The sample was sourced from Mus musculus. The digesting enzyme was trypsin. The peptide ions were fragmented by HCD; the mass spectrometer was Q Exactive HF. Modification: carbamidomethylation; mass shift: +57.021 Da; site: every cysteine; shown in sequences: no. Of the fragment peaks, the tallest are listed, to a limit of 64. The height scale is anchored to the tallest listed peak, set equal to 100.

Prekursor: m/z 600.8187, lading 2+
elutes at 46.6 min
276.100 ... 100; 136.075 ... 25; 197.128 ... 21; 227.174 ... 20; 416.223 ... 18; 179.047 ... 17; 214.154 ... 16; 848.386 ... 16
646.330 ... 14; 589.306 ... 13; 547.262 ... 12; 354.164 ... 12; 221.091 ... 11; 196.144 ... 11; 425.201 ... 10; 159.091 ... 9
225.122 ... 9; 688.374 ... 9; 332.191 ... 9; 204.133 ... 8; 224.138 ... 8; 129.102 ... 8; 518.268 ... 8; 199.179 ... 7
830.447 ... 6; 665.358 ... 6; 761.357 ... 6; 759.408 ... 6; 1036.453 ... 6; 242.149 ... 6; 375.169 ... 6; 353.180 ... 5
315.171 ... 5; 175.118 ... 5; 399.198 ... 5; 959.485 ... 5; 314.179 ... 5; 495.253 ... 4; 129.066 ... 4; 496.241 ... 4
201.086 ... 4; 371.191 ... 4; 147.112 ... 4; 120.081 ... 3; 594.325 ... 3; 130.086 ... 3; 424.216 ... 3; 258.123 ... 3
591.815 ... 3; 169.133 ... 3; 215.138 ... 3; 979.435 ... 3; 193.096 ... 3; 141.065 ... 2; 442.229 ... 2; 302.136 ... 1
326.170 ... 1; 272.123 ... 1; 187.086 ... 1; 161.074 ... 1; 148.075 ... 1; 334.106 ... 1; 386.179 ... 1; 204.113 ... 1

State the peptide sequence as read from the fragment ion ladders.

Precursor m/z 600.8187 at 2+ works out to 1199.623 Da neutral mass.

The y ions, taken from the C-terminus, build up from water plus a proton (19.018):
y1 147.112: +128.094 = K
y2 204.133: +57.021 = G
y3 332.191: +128.058 = Q
y4 518.268: +186.077 = W
y5 589.306: +71.038 = A
y6 688.374: +99.068 = V
y7 759.408: +71.034 = A
y8 830.447: +71.039 = A
y9 959.485: +129.038 = E
The whole peptide (MH+) lies 241.15 above the last y ion, matching a gap that fits L/I + Q (order open)

b series from the N-terminal end, starting value H+ (1.007):
b2 242.149: +241.142 = a gap that fits L/I + Q (order open)
b3 371.191: +129.042 = E
b4 442.229: +71.038 = A

So far the sequence reads {241.142}EAAVAWQGK, with masses in place of the unread parts.

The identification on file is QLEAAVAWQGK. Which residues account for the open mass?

- QL: calculated 241.143, observed 241.142
The peptide's calculated mass is 1199.630 Da.

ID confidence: 0.99
Fragment assignments: 214.154 = a_2+; 589.306 = y_5+; 354.164 = b_3-NH3+; 425.201 = b_4-NH3+; 159.091 = imm(W); 225.122 = b_2-NH3+; 688.374 = y_6+; 332.191 = y_3+; 204.133 = y_2+; 224.138 = b_2-H2O+; 129.102 = y_1-H2O+; 518.268 = y_4+; 830.447 = y_8+; 665.358 = b_7-H2O+; 759.408 = y_7+; 242.149 = b_2+; 353.180 = b_3-H2O+; 959.485 = y_9+; 314.179 = y_3-H2O+; 495.253 = b_5-H2O+; 496.241 = b_5-NH3+; 371.191 = b_3+; 147.112 = y_1+; 594.325 = b_6-H2O+; 130.086 = y_1-NH3+; 424.216 = b_4-H2O+; 591.815 = p-H2O++; 442.229 = b_4+; 272.123 = int(EAA); 386.179 = int(AWQ)